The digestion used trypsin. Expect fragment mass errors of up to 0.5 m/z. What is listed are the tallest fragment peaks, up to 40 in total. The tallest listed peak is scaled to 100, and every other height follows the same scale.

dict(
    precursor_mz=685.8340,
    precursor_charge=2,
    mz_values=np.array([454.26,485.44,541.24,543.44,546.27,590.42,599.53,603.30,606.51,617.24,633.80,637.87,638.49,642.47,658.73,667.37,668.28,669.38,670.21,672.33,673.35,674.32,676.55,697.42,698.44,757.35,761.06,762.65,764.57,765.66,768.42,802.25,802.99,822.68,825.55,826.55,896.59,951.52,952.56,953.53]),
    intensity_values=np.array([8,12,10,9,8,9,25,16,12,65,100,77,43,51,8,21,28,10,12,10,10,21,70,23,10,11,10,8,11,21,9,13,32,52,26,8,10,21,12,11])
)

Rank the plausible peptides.
[Acetyl]-MEGDAGAPDLKPK, secure, 99%

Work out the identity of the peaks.
y4 (485.44) | y6 (697.42) | y7 (768.42) | y8 (825.55) | y9 (896.59) | y12++ (599.53) | b5 (546.27) | b6 (603.30) | b7 (674.32) | p-H2O++ (676.55) | y6 isotope (698.44) | y8 isotope (826.55)

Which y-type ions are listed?
y4, y6, y7, y8, y9 and y12.

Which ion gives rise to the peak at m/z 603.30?
Assignment for m/z 603.30: b6, i.e. the first 6 residues (MEGDAG), charge 1+.

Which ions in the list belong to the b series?
b5, b6 and b7.

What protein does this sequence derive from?
Homeobox domain-containing protein (CHLRE_03g174500v5, A0A2K3DXB3), residues 1 to 13 (not unique: other genes encoding it, 1).